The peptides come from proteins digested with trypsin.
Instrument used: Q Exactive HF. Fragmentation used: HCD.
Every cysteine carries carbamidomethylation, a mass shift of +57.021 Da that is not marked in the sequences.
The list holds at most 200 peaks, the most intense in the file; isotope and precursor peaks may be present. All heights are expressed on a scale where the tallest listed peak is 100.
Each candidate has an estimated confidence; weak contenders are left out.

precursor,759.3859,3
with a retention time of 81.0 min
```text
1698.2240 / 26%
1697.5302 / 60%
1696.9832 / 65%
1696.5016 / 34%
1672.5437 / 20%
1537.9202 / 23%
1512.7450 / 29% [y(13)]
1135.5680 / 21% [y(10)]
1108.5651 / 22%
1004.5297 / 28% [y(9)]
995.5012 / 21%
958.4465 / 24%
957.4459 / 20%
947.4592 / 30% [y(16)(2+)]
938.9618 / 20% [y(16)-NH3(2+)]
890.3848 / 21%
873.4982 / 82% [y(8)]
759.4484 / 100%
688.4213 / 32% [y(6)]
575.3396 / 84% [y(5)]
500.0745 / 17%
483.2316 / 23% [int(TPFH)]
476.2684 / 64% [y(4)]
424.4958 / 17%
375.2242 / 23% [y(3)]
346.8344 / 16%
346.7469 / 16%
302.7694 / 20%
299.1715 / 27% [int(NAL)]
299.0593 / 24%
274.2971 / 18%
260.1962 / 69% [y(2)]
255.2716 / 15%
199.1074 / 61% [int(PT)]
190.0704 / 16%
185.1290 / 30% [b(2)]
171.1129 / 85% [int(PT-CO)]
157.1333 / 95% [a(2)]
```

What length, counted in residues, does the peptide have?
Peptide length = 20 residues.

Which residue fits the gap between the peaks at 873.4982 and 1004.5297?
Spacing 131.0315 -> methionine (M), residue mass 131.0405.

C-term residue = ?
K = lysine.

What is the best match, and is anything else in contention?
{"LAPTPFHTFEMMNALVTDLK": 0.99}

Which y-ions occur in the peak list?
y2, y3, y4, y5, y6, y8, y9, y10, y13 and y16.